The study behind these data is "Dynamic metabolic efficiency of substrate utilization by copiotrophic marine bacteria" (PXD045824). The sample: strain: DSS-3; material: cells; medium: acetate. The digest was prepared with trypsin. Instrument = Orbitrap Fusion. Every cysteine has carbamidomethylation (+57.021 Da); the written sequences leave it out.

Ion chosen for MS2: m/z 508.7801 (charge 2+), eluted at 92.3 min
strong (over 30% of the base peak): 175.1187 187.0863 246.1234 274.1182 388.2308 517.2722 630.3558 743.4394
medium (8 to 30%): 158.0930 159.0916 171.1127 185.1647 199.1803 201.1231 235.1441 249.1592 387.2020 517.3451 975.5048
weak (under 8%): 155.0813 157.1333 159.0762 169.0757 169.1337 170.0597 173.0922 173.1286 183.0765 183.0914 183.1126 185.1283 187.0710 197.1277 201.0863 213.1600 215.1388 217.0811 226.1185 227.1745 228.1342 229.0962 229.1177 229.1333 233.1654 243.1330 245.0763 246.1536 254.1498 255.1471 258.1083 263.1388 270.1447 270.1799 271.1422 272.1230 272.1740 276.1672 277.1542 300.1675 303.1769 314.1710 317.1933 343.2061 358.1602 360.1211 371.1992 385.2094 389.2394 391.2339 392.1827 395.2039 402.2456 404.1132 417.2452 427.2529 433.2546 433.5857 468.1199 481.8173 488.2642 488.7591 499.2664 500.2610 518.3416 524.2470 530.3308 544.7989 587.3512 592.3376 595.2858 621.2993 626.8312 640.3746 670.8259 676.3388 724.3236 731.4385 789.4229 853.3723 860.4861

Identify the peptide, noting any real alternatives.
SWLLEAAAR (secure)

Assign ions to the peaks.
175.1187 y1, 246.1536 y2, 317.1933 y3, 388.2308 y4, 517.2722 y5, 630.3558 y6, 743.4394 y7, 274.1182 b2, 387.2020 b3, 158.0930 y1-NH3, 300.1675 y3-NH3, 371.1992 y4-NH3, 499.2664 y5-H2O, 246.1234 a2, 500.2610 precursor-NH3 2+, 173.0922 int(EA-CO), 183.0765 int(EA-H2O), 199.1803 int(LL-CO), 201.0863 int(EA), 215.1388 int(LE-CO), 227.1745 int(LL), 243.1330 int(LE), 272.1230 int(EAA), 314.1710 int(LEA), 385.2094 int(LEAA), 427.2529 int(LLEA), 159.0916 imm W
Another precursor seems to contribute: GIVYIDEVDKITR/3 at m/z 507.62, with 171.1127 b2, 270.1799 b3, 276.1672 y2, 517.3451 y4, 731.4385 y6, 860.4861 y7, 975.5048 y8